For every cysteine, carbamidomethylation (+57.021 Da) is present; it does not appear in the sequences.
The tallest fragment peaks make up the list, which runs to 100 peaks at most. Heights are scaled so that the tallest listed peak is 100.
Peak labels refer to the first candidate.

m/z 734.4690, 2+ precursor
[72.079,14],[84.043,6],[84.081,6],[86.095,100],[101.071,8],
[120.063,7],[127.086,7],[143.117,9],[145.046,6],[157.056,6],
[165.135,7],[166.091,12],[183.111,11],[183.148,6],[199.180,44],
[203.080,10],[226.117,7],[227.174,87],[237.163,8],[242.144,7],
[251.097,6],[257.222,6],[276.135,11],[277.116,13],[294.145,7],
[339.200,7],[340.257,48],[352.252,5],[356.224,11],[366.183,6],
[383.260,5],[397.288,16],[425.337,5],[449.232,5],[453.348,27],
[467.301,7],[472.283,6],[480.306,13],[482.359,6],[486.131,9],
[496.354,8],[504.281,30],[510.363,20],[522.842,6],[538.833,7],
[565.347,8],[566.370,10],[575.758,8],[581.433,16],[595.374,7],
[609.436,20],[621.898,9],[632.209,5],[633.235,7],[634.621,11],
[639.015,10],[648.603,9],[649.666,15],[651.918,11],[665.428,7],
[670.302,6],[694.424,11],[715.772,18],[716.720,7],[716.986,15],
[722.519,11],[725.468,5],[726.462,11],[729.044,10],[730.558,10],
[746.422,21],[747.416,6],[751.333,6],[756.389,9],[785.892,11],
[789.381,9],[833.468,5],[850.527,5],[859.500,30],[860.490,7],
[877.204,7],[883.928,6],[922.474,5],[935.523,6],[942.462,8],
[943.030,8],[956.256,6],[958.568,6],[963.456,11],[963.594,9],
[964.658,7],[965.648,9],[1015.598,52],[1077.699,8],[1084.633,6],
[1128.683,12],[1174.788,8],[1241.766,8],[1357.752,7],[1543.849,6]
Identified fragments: {"y2 +QF": 294.145, "y4 +PL": 504.281, "y6 +NK": 746.422, "y7 +I": 859.500, "y8 +V": 958.568, "y9 +G": 1015.598, "y10 +L": 1128.683, "y11 +L": 1241.766, "b2 +LI": 227.174, "b3 +L": 340.257, "b4 +L": 453.348, "b5 +G": 510.363, "b6 +V": 609.436, "b7 +I": 722.519, "b9 +NK": 964.658, "b11 +PL": 1174.788, "b12^2 +Q": 651.918, "y2-18": 276.135, "y2-17": 277.116, "b10-17^2": 522.842, "a2": 199.180, "parent-18^2": 725.468, "internal-PLQ": 339.200, "internal-KPLQ": 467.301, "imm V": 72.079, "imm K-17": 84.081, "imm L/I": 86.095, "imm Q": 101.071}
Best candidate: LILLGVINKPLQF (firm, 99%)
Share of listed intensity explained: 52%
Bonds covered: 9 of 12
Precursor neutral mass: 1466.923 Da
Cleavage: one end was not made by the enzyme

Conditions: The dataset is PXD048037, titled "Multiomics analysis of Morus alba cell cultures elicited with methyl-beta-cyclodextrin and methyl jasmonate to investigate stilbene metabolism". Organism of origin: Morus alba. Experimental condition: material: suspension culture cells; extract: total protein, phenol extraction, tryptic digest. The sample was digested using trypsin. Fragmentation by CID; spectra measured on 6550 iFunnel Q-TOF LC/MS.